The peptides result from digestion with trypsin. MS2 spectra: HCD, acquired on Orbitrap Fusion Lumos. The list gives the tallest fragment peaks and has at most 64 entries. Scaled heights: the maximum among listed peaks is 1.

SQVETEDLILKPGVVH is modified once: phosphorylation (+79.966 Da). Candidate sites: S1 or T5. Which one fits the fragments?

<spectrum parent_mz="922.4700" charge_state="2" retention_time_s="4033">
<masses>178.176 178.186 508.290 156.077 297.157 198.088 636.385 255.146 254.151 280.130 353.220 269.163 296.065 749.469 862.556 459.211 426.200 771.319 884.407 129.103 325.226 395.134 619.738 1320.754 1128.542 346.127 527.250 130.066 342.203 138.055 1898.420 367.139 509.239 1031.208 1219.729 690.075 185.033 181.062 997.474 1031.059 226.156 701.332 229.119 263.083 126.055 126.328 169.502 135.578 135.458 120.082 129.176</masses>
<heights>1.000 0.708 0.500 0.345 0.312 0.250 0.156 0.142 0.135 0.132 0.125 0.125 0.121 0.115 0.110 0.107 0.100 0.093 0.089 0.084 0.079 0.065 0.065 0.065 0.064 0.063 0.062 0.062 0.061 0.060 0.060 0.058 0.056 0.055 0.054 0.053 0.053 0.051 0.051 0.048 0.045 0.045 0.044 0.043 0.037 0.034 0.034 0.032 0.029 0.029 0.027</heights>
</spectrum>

So it is S1: S[+79.9663]QVETEDLILKPGVVH. A fit to b(2) at 296.065, b(3) at 395.134 and y(12) at 1320.754 is obtained with S1 and not with T5.

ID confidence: very strong, 99%
Peak identities:
156.077  y(1) +H
255.146  y(2) +V
508.290  y(5) +PGV
636.385  y(6) +K
749.469  y(7) +L
862.556  y(8) +I
1320.754  y(12)
296.065  b(2) +S[+79.9663]Q
395.134  b(3) +V
198.088  b(2)-H3PO4
297.157  b(3)-H3PO4
426.200  b(4)-H3PO4
527.250  b(5)-H3PO4
771.319  b(7)-H3PO4
884.407  b(8)-H3PO4
367.139  a(3)
226.156  int(KP)
229.119  int(VE)
254.151  int(PGV)
342.203  int(DLI)
346.127  int(TED)
353.220  int(PGVV)
459.211  int(VETE)